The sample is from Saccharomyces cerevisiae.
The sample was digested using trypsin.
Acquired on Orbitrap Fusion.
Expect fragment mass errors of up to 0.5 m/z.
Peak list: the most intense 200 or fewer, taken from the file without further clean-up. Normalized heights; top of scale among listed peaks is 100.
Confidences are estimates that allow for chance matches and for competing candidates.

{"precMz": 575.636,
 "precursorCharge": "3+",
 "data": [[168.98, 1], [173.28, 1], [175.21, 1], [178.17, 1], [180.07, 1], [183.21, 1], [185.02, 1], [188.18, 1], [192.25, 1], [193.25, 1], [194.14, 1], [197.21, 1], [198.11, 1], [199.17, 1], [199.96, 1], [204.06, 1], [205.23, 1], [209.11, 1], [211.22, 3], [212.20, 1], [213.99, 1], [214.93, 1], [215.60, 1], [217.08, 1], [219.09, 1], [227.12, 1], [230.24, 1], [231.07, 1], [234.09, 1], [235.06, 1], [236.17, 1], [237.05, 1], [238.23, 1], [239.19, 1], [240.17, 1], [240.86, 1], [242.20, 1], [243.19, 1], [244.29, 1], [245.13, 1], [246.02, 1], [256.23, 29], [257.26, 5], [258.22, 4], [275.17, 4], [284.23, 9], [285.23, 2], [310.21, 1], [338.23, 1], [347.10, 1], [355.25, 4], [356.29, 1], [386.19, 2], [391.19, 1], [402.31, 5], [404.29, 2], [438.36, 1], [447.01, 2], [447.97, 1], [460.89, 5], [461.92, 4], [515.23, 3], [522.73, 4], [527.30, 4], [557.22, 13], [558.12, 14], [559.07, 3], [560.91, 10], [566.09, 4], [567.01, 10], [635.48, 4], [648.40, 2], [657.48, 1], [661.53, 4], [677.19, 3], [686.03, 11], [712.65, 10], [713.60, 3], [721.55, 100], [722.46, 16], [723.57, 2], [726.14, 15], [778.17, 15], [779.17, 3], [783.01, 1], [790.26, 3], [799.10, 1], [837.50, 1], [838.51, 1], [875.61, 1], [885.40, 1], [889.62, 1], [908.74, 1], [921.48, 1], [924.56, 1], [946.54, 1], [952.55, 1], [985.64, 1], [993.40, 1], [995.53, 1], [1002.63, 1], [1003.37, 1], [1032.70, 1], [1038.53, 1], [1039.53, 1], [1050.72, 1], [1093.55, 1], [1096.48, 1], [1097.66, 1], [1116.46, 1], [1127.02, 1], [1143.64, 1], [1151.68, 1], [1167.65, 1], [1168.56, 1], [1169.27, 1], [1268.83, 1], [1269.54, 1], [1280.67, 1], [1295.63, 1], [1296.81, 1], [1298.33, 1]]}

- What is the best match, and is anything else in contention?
  [Carbamidomethyl]-LIATHTNLERDEQK
Chance of being right: 0.85
Other candidates: something else (confidence 0.15)

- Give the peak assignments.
  a2+ 256.23, y2+ 275.17, b2+ 284.23, b3+ 355.25, b3+ isotope 356.29, b13+++ 527.30, y9-H2O++ or y9-NH3++ 558.12, y9++ 567.01, y10++ 635.48, b11++ 661.53, y11++ 686.03, y12-H2O++ 712.65, y12++ 721.55, b12++ 726.14, y13++ 778.17

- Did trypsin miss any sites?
  The chain stayed uncut after R10, which makes 1.

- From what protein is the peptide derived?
  Transcription regulatory protein SNF2 (SNF2, P22082), residues 633 to 646.